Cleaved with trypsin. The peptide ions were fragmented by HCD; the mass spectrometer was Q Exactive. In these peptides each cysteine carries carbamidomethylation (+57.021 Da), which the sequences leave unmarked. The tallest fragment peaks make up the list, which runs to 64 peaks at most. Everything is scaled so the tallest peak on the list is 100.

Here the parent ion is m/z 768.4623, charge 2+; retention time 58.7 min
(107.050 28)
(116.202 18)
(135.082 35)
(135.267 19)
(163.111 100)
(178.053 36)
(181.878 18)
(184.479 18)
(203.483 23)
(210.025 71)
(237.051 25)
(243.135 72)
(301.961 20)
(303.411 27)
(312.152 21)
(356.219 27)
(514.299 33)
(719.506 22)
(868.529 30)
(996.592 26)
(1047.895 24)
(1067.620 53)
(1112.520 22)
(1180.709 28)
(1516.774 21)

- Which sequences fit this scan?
  LELIAQQLLPEIR [99%]

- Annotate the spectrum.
  243.135 b2; 356.219 b3; 514.299 y4; 868.529 y7; 996.592 y8; 1067.620 y9; 1180.709 y10